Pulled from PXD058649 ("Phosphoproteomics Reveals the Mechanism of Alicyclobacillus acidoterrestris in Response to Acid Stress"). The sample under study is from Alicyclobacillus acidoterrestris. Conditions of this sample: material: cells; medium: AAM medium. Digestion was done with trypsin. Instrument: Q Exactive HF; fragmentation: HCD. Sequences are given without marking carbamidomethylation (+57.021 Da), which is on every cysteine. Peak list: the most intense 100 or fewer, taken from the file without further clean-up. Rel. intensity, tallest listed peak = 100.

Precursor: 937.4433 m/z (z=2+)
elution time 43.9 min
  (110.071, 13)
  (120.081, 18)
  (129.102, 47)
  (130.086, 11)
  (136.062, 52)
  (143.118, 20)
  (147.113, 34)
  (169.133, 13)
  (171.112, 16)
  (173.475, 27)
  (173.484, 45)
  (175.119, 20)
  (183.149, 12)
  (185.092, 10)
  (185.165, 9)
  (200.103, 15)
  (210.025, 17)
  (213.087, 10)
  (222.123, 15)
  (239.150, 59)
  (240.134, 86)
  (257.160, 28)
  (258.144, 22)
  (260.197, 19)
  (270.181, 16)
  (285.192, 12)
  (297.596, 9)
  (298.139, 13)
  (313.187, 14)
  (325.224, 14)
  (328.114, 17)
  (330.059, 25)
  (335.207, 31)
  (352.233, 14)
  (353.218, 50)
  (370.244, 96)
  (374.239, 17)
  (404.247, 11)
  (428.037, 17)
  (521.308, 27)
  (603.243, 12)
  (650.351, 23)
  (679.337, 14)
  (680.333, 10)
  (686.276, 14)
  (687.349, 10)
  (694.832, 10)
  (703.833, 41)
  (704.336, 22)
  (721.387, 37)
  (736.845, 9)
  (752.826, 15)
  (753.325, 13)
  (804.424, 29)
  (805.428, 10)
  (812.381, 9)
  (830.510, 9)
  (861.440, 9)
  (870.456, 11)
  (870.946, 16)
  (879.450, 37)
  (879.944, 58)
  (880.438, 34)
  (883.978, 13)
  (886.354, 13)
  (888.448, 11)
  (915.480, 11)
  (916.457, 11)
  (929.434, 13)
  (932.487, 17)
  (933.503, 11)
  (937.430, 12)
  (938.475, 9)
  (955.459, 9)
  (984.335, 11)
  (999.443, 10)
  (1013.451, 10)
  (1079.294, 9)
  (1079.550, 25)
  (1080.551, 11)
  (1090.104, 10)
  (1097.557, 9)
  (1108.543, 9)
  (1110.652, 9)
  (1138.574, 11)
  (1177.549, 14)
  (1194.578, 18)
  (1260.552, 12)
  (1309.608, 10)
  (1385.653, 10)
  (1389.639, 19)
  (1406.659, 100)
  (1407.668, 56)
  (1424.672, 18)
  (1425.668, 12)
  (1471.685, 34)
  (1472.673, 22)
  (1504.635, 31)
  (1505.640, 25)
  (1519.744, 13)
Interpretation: QKLPDDFQT(ph)AEFNLK
Chance of being right: 0.99
Mods: phosphorylation on T9; Precursor error: +3.3 ppm; Matched intensity: 52%; Backbone bonds with an ion: 8 of 14; Organism: Alicyclobacillus acidoterrestris; Observed mass: 1872.872 Da
Peak labels: imm F at 120.081; y1-H2O at 129.102; y1-NH3 at 130.086; y1 at 147.113; internal PD-CO at 185.092; internal PD at 213.087; b2-H2O at 239.150; b2-NH3 at 240.134; b2 at 257.160; y2 at 260.197; internal PDD at 328.114; b3-H2O at 352.233; b3-NH3 at 353.218; b3 at 370.244; y3 at 374.239; y4 at 521.308; internal PDDFQ at 603.243; y5 at 650.351; b6-H2O at 679.337; y12-H3PO4^2 at 703.833; y12-H3PO4^2 M+1 at 704.336; y6 at 721.387; y12^2 at 752.826; y12^2 M+1 at 753.325; y7-H3PO4 at 804.424; y7-H3PO4 M+1 at 805.428; precursor-H3PO4^2 at 888.448; y8-H3PO4 at 932.487; b8-NH3 at 955.459; y9-H3PO4 at 1079.550; y9-H3PO4 M+1 at 1080.551; y10-H3PO4 at 1194.578; y11-H3PO4 at 1309.608; y12-H3PO4 at 1406.659; y12-H3PO4 M+1 at 1407.668; y12 at 1504.635; y12 M+1 at 1505.640; y13-H3PO4 at 1519.744